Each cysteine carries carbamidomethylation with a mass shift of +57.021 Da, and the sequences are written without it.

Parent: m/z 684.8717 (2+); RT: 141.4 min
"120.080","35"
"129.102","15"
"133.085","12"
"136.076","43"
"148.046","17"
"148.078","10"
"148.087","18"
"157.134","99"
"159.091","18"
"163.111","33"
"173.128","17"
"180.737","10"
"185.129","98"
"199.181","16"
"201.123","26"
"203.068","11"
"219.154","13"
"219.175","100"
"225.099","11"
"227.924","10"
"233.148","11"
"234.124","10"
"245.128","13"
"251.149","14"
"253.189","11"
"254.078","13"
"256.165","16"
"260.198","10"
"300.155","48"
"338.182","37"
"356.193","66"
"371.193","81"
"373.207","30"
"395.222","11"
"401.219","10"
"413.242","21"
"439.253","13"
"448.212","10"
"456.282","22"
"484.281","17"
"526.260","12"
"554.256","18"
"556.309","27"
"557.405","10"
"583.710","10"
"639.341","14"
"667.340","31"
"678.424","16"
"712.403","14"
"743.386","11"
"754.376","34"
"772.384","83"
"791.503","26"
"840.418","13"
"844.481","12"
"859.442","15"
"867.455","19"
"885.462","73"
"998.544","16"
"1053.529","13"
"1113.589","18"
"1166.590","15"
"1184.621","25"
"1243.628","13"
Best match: ALADILSESLHSL, 0.99
Mods: none
Formula: C60H101N15O21
Monoisotopic mass: 1367.7296 Da
Precursor error: -0.6 ppm
Backbone bonds with an ion: 7 of 12
From protein: TELO2-interacting protein 1 homolog (TTI1, O43156)
Measured neutral mass: 1367.729 Da
Cleavage: one end was not made by the enzyme
Assignments: a2 at 157.134, b2 at 185.129, y2-H2O at 201.123, int(HS) at 225.099, int(LH) at 251.149, b3 at 256.165, int(LAD) at 300.155, y3-H2O at 338.182, y3 at 356.193, b4 at 371.193, int(LADI) at 413.242, a5 at 456.282, b5 at 484.281, y5 at 556.309, y6-H2O at 667.340, y7-H2O at 754.376, y7 at 772.384, y8-H2O at 867.455, y8 at 885.462, y9 at 998.544, y10 at 1113.589, y11-H2O at 1166.590, y11 at 1184.621

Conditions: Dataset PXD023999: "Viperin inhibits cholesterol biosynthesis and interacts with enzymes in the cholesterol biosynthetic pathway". The material is from Homo sapiens. The sample: strain: HEK293T; material: cells; genotype: 3x-FLAG-viperin overexpression; treatment: anti-FLAG pull-down; extract: anti-FLAG immunoprecipitation. Proteins were digested with trypsin. The instrument in this experiment was Orbitrap Fusion; ions were fragmented by HCD.